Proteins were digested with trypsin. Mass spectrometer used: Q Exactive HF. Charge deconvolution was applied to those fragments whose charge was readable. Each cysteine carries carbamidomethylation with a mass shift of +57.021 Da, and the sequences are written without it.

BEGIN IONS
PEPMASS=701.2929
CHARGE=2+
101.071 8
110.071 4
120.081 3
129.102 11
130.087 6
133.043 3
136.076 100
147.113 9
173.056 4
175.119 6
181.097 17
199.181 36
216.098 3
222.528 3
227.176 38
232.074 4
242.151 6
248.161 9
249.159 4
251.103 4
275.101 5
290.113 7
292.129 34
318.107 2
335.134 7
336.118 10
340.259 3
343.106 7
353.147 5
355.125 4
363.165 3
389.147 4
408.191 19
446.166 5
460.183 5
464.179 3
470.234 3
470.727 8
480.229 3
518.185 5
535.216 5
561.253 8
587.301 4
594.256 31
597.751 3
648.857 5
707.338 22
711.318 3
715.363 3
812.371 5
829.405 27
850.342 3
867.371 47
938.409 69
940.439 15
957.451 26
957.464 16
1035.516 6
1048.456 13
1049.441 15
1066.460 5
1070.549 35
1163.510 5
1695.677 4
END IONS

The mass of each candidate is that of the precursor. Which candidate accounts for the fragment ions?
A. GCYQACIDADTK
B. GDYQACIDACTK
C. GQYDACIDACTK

Answer B: GDYQACIDACTK. Compare the matched b and y ions: 2 for A, 12 for B and 9 for C.

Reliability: 99%
Peak identities: [(101.071, "immonium Q"), (129.102, "y1-H2O"), (130.087, "y1-NH3"), (133.043, "immonium C(cam)"), (136.076, "immonium Y"), (147.113, "y1"), (173.056, "b2"), (232.074, "AC internal"), (248.161, "y2"), (292.129, "YQ internal"), (318.107, "b3-H2O"), (336.118, "b3"), (363.165, "YQA internal"), (389.147, "CID internal"), (408.191, "y3"), (446.166, "b4-H2O"), (460.183, "ACID internal"), (464.179, "b4"), (518.185, "b5-NH3"), (535.216, "b5"), (594.256, "y5"), (707.338, "y6"), (850.342, "y7-NH3"), (867.371, "y7"), (938.409, "y8"), (1048.456, "y9-H2O"), (1049.441, "y9-NH3"), (1066.460, "y9")]